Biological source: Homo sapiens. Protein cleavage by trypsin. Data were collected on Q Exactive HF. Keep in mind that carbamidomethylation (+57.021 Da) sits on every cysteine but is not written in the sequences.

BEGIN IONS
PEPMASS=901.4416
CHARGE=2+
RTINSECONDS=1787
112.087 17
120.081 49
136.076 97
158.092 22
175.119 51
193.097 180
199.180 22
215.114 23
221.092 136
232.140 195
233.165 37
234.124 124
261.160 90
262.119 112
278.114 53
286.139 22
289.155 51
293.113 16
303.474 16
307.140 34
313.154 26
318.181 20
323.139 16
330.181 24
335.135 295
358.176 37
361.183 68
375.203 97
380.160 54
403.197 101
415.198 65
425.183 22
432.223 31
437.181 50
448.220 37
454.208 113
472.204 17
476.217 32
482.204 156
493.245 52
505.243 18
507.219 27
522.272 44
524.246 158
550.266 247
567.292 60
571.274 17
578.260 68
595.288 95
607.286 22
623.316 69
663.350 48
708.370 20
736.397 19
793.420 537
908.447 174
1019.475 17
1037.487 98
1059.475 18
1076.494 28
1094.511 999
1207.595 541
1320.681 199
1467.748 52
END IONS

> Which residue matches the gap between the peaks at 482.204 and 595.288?
The spacing of 113.084 matches leucine or isoleucine (L/I), whose residue mass is 113.084.

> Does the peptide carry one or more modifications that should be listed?
None.

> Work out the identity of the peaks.
y1 at 175.119, y2 at 232.140, y3 at 361.183, y4 at 524.246, y5 at 623.316, y6 at 736.397, y7 at 793.420, y8 at 908.447, y9 at 1037.487, y10 at 1094.511, y11 at 1207.595, y12 at 1320.681, y13 at 1467.748, b2 at 221.092, b3 at 335.135, b4 at 482.204, b5 at 595.288, b6 at 708.370, y1-NH3 at 158.092, y2-NH3 at 215.114, y4-NH3 at 507.219, y9-H2O at 1019.475, y10-H2O at 1076.494, b5-NH3 at 578.260, a2 at 193.097, a3 at 307.140, a4 at 454.208, a5 at 567.292, int FL-CO at 233.165, int NF-CO at 234.124, int FL at 261.160, int NF at 262.119, int YN at 278.114, int DGL at 286.139, int YE at 293.113, int NFL at 375.203, int YNF at 425.183, immonium R-NH3 at 112.087, immonium F at 120.081, immonium Y at 136.076

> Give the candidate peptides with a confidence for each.
  GYNFLIGEDGLVYEGR [99%]

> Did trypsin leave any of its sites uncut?
No.

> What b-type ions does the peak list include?
b2, b3, b4, b5 and b6.

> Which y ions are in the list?
y1, y2, y3, y4, y5, y6, y7, y8, y9, y10, y11, y12 and y13.